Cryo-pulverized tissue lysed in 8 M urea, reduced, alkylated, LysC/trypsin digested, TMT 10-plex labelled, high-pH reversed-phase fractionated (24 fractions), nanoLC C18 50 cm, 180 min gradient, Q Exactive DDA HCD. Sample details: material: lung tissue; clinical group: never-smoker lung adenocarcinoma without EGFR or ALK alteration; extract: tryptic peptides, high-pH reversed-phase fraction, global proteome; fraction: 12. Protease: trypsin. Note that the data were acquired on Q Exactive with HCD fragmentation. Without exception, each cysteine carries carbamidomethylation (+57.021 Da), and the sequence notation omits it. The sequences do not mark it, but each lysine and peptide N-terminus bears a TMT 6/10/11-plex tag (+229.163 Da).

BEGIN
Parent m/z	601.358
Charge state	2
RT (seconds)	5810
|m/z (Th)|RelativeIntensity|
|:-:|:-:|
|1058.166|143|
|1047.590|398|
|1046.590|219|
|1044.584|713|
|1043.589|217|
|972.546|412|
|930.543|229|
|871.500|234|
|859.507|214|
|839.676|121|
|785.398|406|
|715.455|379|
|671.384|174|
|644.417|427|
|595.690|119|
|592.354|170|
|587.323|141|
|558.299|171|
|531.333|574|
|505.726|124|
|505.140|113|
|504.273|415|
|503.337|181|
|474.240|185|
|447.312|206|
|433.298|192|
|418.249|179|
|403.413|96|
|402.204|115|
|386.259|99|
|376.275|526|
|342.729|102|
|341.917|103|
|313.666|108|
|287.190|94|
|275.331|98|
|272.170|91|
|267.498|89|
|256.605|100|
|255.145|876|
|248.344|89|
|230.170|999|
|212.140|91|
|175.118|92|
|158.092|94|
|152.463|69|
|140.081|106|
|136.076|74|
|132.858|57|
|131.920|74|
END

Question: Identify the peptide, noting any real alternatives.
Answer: {"TSLLASGAPR": "very high"}

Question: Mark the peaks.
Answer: 158.092 is y1-NH3 | 175.118 is y1 | 230.170 is tag ion | 255.145 is y2-NH3 | 272.170 is y2 | 418.249 is b2 | 503.337 is a3 | 531.333 is b3 | 558.299 is y6 | 592.354 is precursor-H2O 2+ | 644.417 is b4 | 671.384 is y7 | 715.455 is b5 | 859.507 is b7 | 871.500 is y9 | 930.543 is b8